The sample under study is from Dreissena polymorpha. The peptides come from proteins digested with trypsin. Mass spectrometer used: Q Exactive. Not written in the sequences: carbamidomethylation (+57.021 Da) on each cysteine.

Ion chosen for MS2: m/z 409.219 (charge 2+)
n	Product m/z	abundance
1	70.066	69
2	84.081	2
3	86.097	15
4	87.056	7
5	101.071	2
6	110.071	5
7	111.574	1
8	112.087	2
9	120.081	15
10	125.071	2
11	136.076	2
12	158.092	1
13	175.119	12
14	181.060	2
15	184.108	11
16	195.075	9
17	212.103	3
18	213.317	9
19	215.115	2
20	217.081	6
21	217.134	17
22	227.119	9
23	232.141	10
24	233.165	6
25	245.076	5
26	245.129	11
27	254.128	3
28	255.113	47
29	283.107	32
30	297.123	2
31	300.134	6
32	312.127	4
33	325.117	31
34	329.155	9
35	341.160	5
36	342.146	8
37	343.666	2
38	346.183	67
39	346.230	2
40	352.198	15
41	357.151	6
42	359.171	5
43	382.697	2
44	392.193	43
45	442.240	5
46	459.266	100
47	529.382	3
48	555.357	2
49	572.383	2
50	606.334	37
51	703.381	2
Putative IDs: {"NPFINGR": "almost certain, 99%"}
Modified residues: none
Monoisotopic mass: 816.4242 Da
Matched intensity: 65%
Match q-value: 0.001
Protein match: Uncharacterized protein (DPMN_119122, A0A9D4GIP1)
Protein positions: 22-28
Species: Dreissena polymorpha
Neutral mass: 816.423 Da
Annotated peaks: 70.066 = P immonium, 86.097 = L/I immonium, 87.056 = a1, 112.087 = R-17 immonium, 120.081 = F immonium, 158.092 = y1-17, 175.119 = y1, 184.108 = a2, 195.075 = b2-17, 212.103 = b2, 215.115 = y2-17, 217.134 = int PF-28, 232.141 = y2, 245.129 = int PF, 329.155 = y3-17, 341.160 = b3-18, 342.146 = b3-17, 346.183 = y3, 352.198 = y6^2, 359.171 = b3, 442.240 = y4-17, 459.266 = y4, 606.334 = y5, 703.381 = y6